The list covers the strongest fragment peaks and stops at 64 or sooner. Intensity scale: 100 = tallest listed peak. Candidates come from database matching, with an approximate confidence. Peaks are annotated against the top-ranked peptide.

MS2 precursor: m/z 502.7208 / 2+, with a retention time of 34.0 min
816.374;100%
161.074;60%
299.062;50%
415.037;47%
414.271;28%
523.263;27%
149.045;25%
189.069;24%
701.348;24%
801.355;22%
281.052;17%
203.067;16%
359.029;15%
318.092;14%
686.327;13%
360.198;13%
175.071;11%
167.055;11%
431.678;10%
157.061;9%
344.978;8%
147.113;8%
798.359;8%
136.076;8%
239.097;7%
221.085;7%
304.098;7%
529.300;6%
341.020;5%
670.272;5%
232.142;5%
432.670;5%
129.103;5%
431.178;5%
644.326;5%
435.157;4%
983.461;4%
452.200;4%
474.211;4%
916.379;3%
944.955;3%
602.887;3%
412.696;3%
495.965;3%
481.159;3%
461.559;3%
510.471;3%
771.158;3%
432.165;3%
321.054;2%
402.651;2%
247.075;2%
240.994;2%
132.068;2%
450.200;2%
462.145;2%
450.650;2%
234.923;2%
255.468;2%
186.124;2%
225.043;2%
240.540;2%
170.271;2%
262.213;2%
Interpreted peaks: 147.113 (y1); 414.271 (y4); 529.300 (y5); 644.326 (y6); 701.348 (y7); 816.374 (y8); 474.211 (y9^2); 189.069 (b2); 304.098 (b3); 129.103 (y1-H2O); 798.359 (y8-H2O); 161.074 (a2)
Putative peptide: GMDGDDPAVK
Confidence in the match: very high
Mods: none
Calculated monoisotopic mass: 1003.4281 Da
Intensity explained: 39%
Bond coverage: 7 of 9
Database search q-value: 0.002
Protein: Pre-mRNA-splicing factor ATP-dependent RNA helicase-like protein cdc28 (cdc28, Q10752)
Protein positions: 47-56
Species: Schizosaccharomyces pombe
Termini: one end was not made by the enzyme
Order not fixed by the main ion series: P7-V9

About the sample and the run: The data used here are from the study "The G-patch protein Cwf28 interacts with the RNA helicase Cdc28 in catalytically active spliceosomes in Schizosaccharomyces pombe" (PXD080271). Source species: Schizosaccharomyces pombe. Experimental condition: strain: h- cwf28-TAP::KanMX4; genotype: Cwf28 C-terminally TAP-tagged; material: tandem affinity purification eluate from cells; treatment: bait: Cwf28-TAP; medium: YE + 5S, 32 °C; extract: tandem affinity purification, tryptic digest. Proteolysis was carried out with trypsin. Mass spectrometer LTQ Orbitrap Elite, fragmentation HCD.